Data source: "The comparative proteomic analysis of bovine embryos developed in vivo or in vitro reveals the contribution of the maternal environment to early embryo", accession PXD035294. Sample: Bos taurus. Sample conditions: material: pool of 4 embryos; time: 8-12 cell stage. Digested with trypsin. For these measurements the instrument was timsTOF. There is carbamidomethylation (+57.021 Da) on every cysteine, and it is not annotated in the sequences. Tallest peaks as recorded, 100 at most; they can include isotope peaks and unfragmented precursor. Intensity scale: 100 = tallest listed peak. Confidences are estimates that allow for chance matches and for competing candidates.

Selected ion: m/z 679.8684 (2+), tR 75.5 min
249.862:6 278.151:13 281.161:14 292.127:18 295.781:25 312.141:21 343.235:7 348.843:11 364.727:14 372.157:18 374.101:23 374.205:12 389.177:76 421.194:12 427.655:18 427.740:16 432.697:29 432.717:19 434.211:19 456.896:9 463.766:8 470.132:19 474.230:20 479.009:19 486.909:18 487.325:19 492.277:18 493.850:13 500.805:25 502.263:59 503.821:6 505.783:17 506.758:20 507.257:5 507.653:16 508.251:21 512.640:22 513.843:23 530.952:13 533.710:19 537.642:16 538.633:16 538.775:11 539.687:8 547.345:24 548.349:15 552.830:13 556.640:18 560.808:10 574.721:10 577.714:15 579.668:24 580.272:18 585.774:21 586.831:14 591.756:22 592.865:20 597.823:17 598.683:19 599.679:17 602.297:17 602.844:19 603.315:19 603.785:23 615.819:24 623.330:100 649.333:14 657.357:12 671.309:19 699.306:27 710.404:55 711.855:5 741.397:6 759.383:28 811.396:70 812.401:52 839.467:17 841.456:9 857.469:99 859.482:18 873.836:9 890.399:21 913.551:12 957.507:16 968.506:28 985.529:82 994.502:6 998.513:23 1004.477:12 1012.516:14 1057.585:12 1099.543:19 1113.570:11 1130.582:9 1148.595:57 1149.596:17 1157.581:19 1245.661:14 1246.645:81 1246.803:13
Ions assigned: y5 at 547.35, y6 +Y at 710.40, y7 +F at 857.47, y8 +Q at 985.53, y9 +Y at 1148.60, y10 +P at 1245.66, y10++ at 623.33, b3 +LPY at 374.21, b4 +Q at 502.26, b5 +F at 649.33, b8 +YLS at 1012.52, b9 +S at 1099.54, y7-H2O at 839.47, y8-NH3 at 968.51, y9-H2O at 1130.58, b8-H2O at 994.50, PYQFY internal at 699.31, y5 isotope at 548.35, y9 isotope at 1149.60
Leading candidate: LPYQFYLSSLK
Match probability: 99%
Molecular formula: C67H99N13O17
Mass error: -4.4 ppm
Cleavages seen: 8 of 10
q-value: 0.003
Observed mass: 1357.722 Da
Order not fixed by the main ion series: L7-S8, L10-K11